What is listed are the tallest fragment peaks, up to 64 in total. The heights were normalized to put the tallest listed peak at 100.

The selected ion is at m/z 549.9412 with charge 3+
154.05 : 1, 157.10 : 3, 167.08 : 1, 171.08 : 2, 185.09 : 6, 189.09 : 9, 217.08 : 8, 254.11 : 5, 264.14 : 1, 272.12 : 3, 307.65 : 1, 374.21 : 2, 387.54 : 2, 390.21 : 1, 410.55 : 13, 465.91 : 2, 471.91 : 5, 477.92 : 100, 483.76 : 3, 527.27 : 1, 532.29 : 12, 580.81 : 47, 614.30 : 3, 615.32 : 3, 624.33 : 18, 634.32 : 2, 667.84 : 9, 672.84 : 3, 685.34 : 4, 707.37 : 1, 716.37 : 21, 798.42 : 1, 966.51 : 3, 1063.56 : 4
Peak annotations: [(390.21, "y(3)"), (527.27, "y(4)"), (264.14, "y(4)++"), (614.30, "y(5)"), (307.65, "y(5)++"), (685.34, "y(6)"), (798.42, "y(7)"), (966.51, "y(9)"), (483.76, "y(9)++"), (1063.56, "y(10)"), (532.29, "y(10)++"), (580.81, "y(11)++"), (624.33, "y(12)++"), (667.84, "y(13)++"), (716.37, "y(14)++"), (477.92, "y(14)+++"), (217.08, "b(2)"), (615.32, "y(12)-H2O++"), (707.37, "y(14)-H2O++"), (189.09, "a(2)"), (157.10, "internal PS-CO"), (167.08, "internal PS-H2O"), (185.09, "internal PS"), (254.11, "internal PSS-H2O"), (272.12, "internal PSS")]
Putative peptide: SEPSSPPPAIASHSQR [0.99]
Chemical formula: C69H110N22O25
Calculated mass: 1646.8012 Da
Precursor mass error: +0.3 ppm
Order not fixed by the main ion series: S1-E2, P8-A9, S14-R16

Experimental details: Sample details: run type: standard. Fragmentation | HCD. Material: synthetic peptides.